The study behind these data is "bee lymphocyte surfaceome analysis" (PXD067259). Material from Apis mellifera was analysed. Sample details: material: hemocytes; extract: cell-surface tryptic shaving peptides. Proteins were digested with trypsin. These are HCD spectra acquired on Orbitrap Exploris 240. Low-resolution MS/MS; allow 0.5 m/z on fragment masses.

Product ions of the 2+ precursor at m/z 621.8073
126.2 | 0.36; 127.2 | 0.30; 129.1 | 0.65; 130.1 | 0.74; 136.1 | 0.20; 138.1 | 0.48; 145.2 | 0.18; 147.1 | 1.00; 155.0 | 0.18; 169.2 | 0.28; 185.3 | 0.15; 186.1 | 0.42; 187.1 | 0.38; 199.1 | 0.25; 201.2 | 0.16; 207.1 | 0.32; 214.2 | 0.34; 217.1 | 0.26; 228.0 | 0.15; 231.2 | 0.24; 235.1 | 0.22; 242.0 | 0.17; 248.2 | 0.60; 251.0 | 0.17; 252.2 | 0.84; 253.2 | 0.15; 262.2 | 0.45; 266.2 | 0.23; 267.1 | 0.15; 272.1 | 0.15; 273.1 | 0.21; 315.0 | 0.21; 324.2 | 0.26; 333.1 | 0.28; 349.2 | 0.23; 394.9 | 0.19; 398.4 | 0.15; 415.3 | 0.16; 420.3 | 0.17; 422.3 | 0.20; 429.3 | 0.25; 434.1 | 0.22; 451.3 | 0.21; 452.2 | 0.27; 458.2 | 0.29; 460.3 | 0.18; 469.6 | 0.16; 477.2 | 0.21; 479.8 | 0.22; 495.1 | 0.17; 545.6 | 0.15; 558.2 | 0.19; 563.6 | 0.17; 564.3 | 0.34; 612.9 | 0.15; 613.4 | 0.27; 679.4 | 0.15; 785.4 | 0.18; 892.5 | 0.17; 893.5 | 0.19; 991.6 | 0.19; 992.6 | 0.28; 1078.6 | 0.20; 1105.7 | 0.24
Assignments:
  129.1 y1-H2O+
  130.1 y1-NH3+
  147.1 y1+
  235.1 b2-NH3+
  252.2 b2+
  262.2 y2+
  333.1 b3-H2O+
  349.2 y3+
  452.2 b4+
  460.3 y4-NH3+
  477.2 y4+
  564.3 y5+
  612.9 parent-H2O++
  679.4 b6+
  892.5 y8+
  991.6 y9+
  1078.6 b10-H2O+
  1105.7 y10+
Suggested sequence: HNVTNLSQSDK, probability 99%
Modifications: none
Theoretical neutral mass: 1241.6000 Da
Mass error: +0.0 ppm
Cleavages seen: 9 of 10
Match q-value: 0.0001
Protein match: Macoilin (LOC412398, A0A7M7IJ10)
Species: Apis mellifera
Residues whose order the peaks leave open: N5-L6